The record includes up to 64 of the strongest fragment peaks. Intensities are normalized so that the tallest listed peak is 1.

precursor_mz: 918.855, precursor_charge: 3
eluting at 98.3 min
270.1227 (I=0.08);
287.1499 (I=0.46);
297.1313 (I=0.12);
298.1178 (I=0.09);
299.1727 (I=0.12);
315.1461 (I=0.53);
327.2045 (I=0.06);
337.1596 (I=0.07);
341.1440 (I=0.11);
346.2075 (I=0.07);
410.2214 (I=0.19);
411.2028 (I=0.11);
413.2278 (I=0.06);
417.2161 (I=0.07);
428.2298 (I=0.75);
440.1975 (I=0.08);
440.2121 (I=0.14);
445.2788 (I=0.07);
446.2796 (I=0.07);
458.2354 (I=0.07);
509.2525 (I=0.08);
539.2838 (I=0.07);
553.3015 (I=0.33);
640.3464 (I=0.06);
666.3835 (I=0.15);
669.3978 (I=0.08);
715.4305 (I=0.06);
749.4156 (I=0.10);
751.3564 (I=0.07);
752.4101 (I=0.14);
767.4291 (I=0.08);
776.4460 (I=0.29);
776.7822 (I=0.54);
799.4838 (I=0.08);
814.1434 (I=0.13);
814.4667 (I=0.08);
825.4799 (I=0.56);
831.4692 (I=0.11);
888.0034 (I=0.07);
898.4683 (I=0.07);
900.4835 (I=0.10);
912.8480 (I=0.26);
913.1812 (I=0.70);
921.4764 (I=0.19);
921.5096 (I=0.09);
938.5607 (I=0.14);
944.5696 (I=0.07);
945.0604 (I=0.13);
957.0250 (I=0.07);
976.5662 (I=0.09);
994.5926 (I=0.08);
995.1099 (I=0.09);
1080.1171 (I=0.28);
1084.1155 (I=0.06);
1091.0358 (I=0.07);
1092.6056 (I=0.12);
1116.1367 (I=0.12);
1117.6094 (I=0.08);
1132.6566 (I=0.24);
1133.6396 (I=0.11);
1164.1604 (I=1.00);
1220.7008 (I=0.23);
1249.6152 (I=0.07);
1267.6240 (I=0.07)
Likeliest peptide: QWLPAGDVLLTMIAIH[+57.0215]LPSPVVAQK
Reliability: 0.85
Mods: carbamidomethylation on H16; Chemical formula: C128H208N32O33S; Matched intensity: 73%; Measured neutral mass: 2753.543 Da; Stretches of unproven order: Q1-W2, P4-A5, G6-V8, T11-M12, I13-I15, P18-V21, A23-K25
What each peak is:
| m/z | ion |
|---|---|
| 287.1499 | a2 |
| 297.1313 | b2-H2O |
| 298.1178 | b2-NH3 |
| 299.1727 | int. VAQ |
| 315.1461 | b2 |
| 341.1440 | int. PAGD |
| 346.2075 | y3 |
| 410.2214 | b3-H2O |
| 411.2028 | b3-NH3 |
| 417.2161 | int. TMIA |
| 428.2298 | b3 |
| 440.2121 | int. PAGDV |
| 445.2788 | y4 |
| 553.3015 | int. PAGDVL |
| 715.4305 | y13²⁺ |
| 776.4460 | y22³⁺ |
| 776.7822 | y22³⁺ iso1 |
| 814.1434 | y23³⁺ |
| 825.4799 | y8 |
| 831.4692 | y15²⁺ |
| 888.0034 | y16²⁺ |
| 900.4835 | b16-NH3²⁺ |
| 912.8480 | p-H2O³⁺ |
| 913.1812 | p-NH3³⁺ |
| 938.5607 | y9 |
| 944.5696 | y17²⁺ |
| 957.0250 | b17-NH3²⁺ |
| 1080.1171 | y20²⁺ |
| 1132.6566 | y10 |
| 1164.1604 | y22²⁺ |
| 1220.7008 | y23²⁺ |

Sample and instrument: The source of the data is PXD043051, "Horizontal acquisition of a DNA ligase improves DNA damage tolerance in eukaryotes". The sample derives from Adineta vaga. Sample details: material: whole animal soluble protein extract. Protein cleavage by trypsin. These spectra were measured on timsTOF Pro.